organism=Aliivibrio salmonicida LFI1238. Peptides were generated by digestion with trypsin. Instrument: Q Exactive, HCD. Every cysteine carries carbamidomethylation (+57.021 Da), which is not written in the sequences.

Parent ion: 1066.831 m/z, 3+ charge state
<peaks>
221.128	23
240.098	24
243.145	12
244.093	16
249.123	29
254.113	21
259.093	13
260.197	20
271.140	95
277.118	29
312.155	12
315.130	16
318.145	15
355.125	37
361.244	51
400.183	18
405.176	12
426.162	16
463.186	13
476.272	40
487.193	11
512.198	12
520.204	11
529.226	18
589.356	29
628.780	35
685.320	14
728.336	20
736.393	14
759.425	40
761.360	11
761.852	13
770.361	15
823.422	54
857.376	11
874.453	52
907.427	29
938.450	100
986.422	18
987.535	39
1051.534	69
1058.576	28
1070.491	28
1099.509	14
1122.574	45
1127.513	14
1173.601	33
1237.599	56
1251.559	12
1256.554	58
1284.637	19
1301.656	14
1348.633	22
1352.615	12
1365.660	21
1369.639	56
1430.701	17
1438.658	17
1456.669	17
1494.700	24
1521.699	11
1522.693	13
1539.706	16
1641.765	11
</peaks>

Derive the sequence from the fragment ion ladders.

The precursor has m/z 1066.831 and charge 3+, which gives a neutral mass of 3197.471 Da.

y ladder from the C-terminus, baseline water + proton = 19.018:
y2 260.197: +241.179 = possibly K + L/I (order not shown)
y3 361.244: +101.047 = T
y4 476.272: +115.028 = D
y5 589.356: +113.084 = L/I
y6 736.393: +147.037 = M(+15.99)
y7 823.422: +87.029 = S
y8 938.450: +115.028 = D
y9 1051.534: +113.084 = L/I
y10 1122.574: +71.040 = A
y11 1237.599: +115.025 = D
y12 1365.660: +128.061 = Q
y13 1494.700: +129.040 = E
y14 1641.765: +147.065 = F
From: last y ion; to: whole peptide (MH+); difference: 1556.71 = an unread stretch

b ions: N-terminus first, starting mass one proton (1.007):
b? 271.140: +270.133 = possibly N + R (order not shown)
b? 400.183: +129.043 = E
b? 529.226: +129.043 = E
b? 770.361: +241.135 = possibly L/I + Q (order not shown)
b? 907.427: +137.066 = H
b? 1070.491: +163.064 = Y
b? 1127.513: +57.022 = G
b? 1256.554: +129.041 = E
b? 1369.639: +113.085 = L/I
b? 1456.669: +87.030 = S

Joining the ladders at b 1456.669 and y 1641.765: 101.05 = T

These steps get as far as [270.133]EE[241.135]HYGELSTFEQDALDSM(ox)LDT[241.179], leaving the gaps open. L = Leu or Ile.

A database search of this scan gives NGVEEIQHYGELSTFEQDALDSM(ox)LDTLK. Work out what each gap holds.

The gap of 270.133 is NGV, calculated 270.133.
The gap of 241.135 is IQ, calculated 241.143.
The gap of 241.179 is LK, calculated 241.179.
Calculated mass 3197.471 Da; observed 3197.471 Da.

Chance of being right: 0.99
Interpreted peaks:
y2	260.197
y3	361.244
y4	476.272
y5	589.356
y6	736.393
y7	823.422
y8	938.450
y9	1051.534
y10	1122.574
y11	1237.599
y12	1365.660
y13	1494.700
y14	1641.765
b3	271.140
b4	400.183
b5	529.226
b7	770.361
b8	907.427
b9	1070.491
b10	1127.513
b11	1256.554
b11++	628.780
b12	1369.639
b12++	685.320
b13	1456.669
y7-CH4SO	759.425
y8-CH4SO	874.453
y9-CH4SO	987.535
y10-CH4SO	1058.576
y11-CH4SO	1173.601
y12-CH4SO	1301.656
y12-NH3	1348.633
y13-CH4SO	1430.701
b3-NH3	254.113
b5-NH3	512.198
b12-NH3	1352.615
b13-H2O	1438.658
b14-H2O	1539.706
a3	243.145
internal TF-CO	221.128
internal QD	244.093
internal TF	249.123
internal EE	259.093
internal FE	277.118
internal QDA	315.130
internal FEQ	405.176
internal LDSM(ox)	463.186
internal HYGE	487.193
internal FEQD	520.204